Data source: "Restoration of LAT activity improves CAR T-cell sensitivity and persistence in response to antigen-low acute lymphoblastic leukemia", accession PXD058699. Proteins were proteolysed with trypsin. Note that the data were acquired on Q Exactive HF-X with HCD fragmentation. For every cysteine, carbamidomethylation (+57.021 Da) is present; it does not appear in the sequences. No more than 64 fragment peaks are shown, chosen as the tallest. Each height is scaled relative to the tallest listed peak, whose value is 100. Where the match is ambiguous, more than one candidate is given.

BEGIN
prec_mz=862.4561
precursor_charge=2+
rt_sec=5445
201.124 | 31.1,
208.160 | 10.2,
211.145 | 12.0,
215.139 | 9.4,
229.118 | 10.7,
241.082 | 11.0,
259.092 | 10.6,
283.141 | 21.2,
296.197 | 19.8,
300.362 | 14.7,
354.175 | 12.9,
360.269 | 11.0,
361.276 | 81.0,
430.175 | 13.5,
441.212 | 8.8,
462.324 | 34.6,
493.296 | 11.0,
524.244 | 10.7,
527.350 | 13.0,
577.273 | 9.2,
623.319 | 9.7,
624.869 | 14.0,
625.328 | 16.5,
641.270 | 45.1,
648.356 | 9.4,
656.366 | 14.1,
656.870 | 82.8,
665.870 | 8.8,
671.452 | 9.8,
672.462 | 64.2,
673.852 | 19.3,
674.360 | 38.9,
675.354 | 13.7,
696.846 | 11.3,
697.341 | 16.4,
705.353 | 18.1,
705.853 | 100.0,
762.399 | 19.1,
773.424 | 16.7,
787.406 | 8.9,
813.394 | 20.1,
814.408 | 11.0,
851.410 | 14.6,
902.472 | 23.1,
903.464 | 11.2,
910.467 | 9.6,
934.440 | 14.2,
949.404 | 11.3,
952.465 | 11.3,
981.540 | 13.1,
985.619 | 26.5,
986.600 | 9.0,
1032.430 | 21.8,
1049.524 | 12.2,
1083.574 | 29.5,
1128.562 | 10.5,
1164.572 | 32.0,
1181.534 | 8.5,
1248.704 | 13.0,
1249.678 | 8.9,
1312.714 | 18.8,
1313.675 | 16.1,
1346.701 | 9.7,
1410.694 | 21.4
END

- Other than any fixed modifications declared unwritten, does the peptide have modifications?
  Yes - oxidation on M7, phosphorylation on T10 and a SILAC label on K16.

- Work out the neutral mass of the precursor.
  M = (m/z − 1.00728) × 2 = 1722.898 Da.

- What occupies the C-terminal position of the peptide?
  The residue is lysine (K).

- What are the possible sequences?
  ISLPGQM(ox)AGT(ph)PITPLK(+4)
Chance of being right: 0.99

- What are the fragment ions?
  y3 +PLK(+4) at 361.276 | y4 +T at 462.324 | y6 +PI at 672.462 | y9 +AGT(ph) at 981.540 | y10 +M(ox) at 1128.562 | y13 +PGQ at 1410.694 | y13^2 at 705.853 | y14^2 +L at 762.399 | b2 +IS at 201.124 | b8 at 814.408 | y13-H3PO4 at 1312.714 | y13-CH4SO at 1346.701 | y13-H3PO4^2 at 656.870 | y13-CH4SO^2 at 673.852 | y13-H2O^2 at 696.846 | y13-NH3^2 at 697.341 | b3-H2O at 296.197 | int LP at 211.145 | int IT at 215.139 | int PGQ at 283.141 | int PGQM(ox) at 430.175

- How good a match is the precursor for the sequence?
  Calculated m/z: 862.4537; error: +2.7 ppm.

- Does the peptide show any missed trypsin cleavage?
  Zero missed sites.